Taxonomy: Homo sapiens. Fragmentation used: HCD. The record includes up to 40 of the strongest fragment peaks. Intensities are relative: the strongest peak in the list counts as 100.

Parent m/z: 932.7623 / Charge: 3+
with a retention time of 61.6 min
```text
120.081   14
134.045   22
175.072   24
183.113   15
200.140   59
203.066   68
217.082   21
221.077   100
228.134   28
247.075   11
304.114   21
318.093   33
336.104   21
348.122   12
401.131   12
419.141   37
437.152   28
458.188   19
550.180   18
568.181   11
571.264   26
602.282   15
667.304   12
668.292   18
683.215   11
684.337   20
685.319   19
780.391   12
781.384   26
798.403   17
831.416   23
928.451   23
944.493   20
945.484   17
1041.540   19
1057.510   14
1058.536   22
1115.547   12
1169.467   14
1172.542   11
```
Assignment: NLNDQVLFIDQGNRPLFEDMTDSD [90%]
Modifications: none
Error: -2.1 ppm
Matched intensity: 63%
Bond coverage: 8 of 23
Protein: Interleukin-18 (IL18, Q14116)
Organism: Homo sapiens
Precursor neutral mass: 2795.265 Da
Order taken from the database: N1-L2, N3-V6, L7-R14, P15-E18, D19-M20
Ions assigned: 134.045 (y1); 221.077 (y2); 336.104 (y3); 437.152 (y4); 683.215 (y6); 1169.467 (y10); 228.134 (b2); 684.337 (b6); 203.066 (y2-H2O); 318.093 (y3-H2O); 419.141 (y4-H2O); 550.180 (y5-H2O); 667.304 (b6-NH3); 780.391 (b7-NH3); 200.140 (a2); 217.082 (internal-TD); 247.075 (internal-DM); 304.114 (internal-TDS); 348.122 (internal-DMT); 602.282 (internal-PLFED); 120.081 (imm. F)